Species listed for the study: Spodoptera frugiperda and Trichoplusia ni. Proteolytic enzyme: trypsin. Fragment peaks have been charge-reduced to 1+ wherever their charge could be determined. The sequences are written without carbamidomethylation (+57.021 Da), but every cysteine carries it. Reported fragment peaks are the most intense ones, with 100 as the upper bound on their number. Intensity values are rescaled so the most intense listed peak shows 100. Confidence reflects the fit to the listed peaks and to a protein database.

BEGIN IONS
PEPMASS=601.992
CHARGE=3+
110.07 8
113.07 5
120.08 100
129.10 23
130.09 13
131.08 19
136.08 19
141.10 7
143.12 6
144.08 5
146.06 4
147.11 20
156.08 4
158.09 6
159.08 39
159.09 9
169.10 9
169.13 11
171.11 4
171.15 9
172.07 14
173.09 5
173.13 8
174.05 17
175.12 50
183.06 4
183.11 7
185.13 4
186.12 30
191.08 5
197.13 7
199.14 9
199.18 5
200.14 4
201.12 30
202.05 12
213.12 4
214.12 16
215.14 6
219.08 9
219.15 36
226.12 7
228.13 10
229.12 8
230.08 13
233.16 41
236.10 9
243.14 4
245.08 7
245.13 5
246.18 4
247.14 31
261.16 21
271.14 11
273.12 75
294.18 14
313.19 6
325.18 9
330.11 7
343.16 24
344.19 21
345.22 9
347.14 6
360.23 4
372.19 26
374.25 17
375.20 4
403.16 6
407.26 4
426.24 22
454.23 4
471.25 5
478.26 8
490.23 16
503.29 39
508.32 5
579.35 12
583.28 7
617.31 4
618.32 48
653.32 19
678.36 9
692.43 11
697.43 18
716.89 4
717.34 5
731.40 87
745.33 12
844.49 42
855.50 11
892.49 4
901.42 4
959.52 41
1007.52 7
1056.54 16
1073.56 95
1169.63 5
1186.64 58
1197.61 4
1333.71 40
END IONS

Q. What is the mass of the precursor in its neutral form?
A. Multiplying (m/z − 1.00728) by 3 gives a neutral mass of 1802.954 Da.

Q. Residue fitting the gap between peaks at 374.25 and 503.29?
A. With a residue mass of 129.04, glutamate (E) matches the gap of 129.04.

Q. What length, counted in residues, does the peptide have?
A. 16 residues.

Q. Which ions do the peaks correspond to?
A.
175.12: y1 +R
374.25: y3 +AK
503.29: y4 +E
844.49: y7 +ILD
959.52: y8 +D
1333.71: y11 +FLN
716.89: y12 2+ +V
159.08: b2 +TG
273.12: b3 +N
372.19: b4 +V
471.25: b5 +V
618.32: b6 +F
731.40: b7 +L
1073.56: b10 +NDI
1186.64: b11 +L
158.09: y1-NH3
243.14: y4-H2O 2+
454.23: b5-NH3
1056.54: b10-NH3
1169.63: b11-NH3
131.08: a2
245.13: a3
344.19: a4
171.15: internal-VV-CO
172.07: internal-GN
186.12: internal-NV-CO
199.14: internal-VV
200.14: internal-AK
201.12: internal-DI-CO
214.12: internal-NV
219.15: internal-VF-CO
228.13: internal-LN
229.12: internal-DI
230.08: internal-ND
233.16: internal-FL-CO
245.08: internal-DE
247.14: internal-VF
261.16: internal-FL
271.14: internal-GNV
313.19: internal-NVV
343.16: internal-LND
360.23: internal-VFL
375.20: internal-FLN
490.23: internal-FLND
120.08: imm F

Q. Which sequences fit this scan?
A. TGNVVFLNDILDEAKR
Match confidence: 0.99